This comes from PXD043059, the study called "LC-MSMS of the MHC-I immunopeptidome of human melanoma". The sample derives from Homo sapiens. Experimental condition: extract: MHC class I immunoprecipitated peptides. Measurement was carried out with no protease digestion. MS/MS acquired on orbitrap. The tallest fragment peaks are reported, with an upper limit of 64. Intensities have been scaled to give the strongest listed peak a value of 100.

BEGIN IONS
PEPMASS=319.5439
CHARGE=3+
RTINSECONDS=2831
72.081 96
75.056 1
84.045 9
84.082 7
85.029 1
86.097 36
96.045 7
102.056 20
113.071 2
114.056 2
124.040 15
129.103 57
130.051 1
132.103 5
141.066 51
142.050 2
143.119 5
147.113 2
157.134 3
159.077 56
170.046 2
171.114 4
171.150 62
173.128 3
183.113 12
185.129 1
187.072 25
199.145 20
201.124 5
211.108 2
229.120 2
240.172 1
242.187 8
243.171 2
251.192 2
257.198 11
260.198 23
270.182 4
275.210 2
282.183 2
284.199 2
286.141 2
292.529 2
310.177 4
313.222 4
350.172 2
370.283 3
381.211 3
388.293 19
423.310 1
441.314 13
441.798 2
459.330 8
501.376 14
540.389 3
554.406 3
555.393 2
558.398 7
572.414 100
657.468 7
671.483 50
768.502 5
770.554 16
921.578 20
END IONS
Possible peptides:
* GEVVALKKI	probable, 90%
* GEVVAIKKI	outside chance, 5%
Modifications: none
Theoretical neutral mass: 955.6066 Da
Precursor error: +3.4 ppm
Matched intensity: 72%
Bonds covered: 7 of 8
Order taken from the database: G1-E2
Assignments (best match):
72.081  imm V
84.045  imm E-H2O
84.082  imm K-NH3
86.097  imm L/I
102.056  imm E
132.103  y1+
143.119  internal VA-CO
157.134  internal AL-CO
159.077  a2+
171.114  internal VA
171.150  internal VV-CO
185.129  internal AL
187.072  b2+
199.145  internal VV
201.124  internal EV-CO
211.108  internal EV-H2O
229.120  internal EV
242.187  y2-H2O+
243.171  y2-NH3+
251.192  y4++
257.198  internal KK
260.198  y2+
270.182  internal VVA
284.199  internal VAL
286.141  b3+
313.222  internal ALK
370.283  y3-H2O+
388.293  y3+
501.376  y4+
555.393  y5-NH3+
572.414  y5+
671.483  y6+
770.554  y7+